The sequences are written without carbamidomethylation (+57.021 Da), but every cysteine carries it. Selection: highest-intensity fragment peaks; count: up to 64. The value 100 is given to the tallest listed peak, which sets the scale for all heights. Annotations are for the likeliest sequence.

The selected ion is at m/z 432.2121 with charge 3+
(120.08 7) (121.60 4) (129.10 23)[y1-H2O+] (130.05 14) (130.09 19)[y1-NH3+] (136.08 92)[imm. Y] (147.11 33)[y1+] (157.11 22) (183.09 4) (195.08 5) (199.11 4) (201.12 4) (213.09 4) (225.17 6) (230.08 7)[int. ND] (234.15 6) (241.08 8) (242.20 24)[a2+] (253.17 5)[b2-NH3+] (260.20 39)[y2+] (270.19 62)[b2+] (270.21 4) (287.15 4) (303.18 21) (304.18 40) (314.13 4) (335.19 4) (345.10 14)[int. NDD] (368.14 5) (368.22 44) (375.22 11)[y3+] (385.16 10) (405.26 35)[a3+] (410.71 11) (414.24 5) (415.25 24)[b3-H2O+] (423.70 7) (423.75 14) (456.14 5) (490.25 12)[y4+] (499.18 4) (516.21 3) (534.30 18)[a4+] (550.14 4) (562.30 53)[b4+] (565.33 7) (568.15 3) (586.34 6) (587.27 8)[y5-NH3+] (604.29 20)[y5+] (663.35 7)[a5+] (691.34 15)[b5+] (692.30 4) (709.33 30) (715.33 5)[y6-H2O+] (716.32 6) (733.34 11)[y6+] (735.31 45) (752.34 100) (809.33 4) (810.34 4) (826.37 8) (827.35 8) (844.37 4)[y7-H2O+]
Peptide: RLYEENDDLK
Assignment confidence: almost certain
PTMs: none
Precursor error: -4.3 ppm
Share of listed intensity explained: 52%
Bond coverage: 7 of 9
Protein: Lamin-C-like (LOC113501742, A0A7E5WDM1)
Location: 133-142
Protein's organism: Trichoplusia ni
Residues whose order the peaks leave open: R1-L2, Y3-E4

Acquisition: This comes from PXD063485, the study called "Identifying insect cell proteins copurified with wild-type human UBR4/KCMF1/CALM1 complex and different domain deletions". Organism: Trichoplusia ni. Conditions of this sample: strain: High Five cells; material: purified recombinant human UBR4/KCMF1/CALM1 complex with copurified insect proteins; extract: HisTrap affinity and size-exclusion purification. The proteins were cleaved with trypsin. Measured on Orbitrap Exploris 480 (HCD).